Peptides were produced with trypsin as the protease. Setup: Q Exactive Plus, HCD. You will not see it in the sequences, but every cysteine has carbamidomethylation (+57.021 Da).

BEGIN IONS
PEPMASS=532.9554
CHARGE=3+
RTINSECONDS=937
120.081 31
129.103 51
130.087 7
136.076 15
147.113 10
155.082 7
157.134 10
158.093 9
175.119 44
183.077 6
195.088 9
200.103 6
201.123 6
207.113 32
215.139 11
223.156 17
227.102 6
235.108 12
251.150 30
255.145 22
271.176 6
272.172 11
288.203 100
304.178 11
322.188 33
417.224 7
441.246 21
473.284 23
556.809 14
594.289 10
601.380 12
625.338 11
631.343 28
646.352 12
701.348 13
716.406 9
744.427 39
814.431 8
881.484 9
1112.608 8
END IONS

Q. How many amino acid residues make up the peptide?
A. Length: 14 residues.

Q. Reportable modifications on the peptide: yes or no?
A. No, nothing to report.

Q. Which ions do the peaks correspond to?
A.
y1 175.119
y2 288.203
y4 473.284
y5 601.380
y6 716.406
y10 1112.608
y10^2+ 556.809
y11^2+ 625.338
y11^3+ 417.224
b2 235.108
y1-NH3 158.093
y2-NH3 271.176
a2 207.113
GP internal 155.082
HG internal 195.088
LH-CO internal 223.156
PE internal 227.102
LH internal 251.150
imm F 120.081

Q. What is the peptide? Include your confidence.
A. SFLHGPELDKGQLR
Probability: 99%
Probably mixed in: ALHLVEDLR/2 at m/z 533.31, with b3 322.188, y5 631.343, y6 744.427, y7 881.484